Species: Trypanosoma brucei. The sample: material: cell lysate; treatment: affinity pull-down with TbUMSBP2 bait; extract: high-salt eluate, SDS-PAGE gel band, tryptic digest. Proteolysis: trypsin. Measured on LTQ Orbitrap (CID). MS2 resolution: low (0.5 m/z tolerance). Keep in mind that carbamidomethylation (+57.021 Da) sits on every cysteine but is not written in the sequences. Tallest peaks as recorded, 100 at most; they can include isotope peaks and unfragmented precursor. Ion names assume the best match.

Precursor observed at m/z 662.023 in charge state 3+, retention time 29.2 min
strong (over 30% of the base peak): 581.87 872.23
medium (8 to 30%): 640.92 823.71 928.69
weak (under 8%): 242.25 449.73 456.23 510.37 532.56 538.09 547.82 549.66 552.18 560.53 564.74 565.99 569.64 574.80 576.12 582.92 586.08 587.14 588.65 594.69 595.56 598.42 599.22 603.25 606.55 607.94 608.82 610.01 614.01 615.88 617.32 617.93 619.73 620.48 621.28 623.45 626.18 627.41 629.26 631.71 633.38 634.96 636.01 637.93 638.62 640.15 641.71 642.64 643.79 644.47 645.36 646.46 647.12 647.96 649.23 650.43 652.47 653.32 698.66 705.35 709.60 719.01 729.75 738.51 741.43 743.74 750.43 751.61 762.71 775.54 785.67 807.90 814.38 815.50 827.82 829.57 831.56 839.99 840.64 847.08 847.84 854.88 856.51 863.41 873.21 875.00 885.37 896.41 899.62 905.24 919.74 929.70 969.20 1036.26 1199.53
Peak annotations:
581.87 → y15+++
640.15 → y5-NH3+
823.71 → y14++
872.23 → y15++
928.69 → y16++
Peptide matches:
1) KLPPTVDTYALKEM(+15.99)FSK | 90%
PTMs: oxidation on M14
Explained intensity: 61%
Backbone bonds with an ion: 3 of 16
From protein: Polyadenylate-binding protein (Tb09.211.2150, Q38DU2)
Precursor neutral mass: 1983.047 Da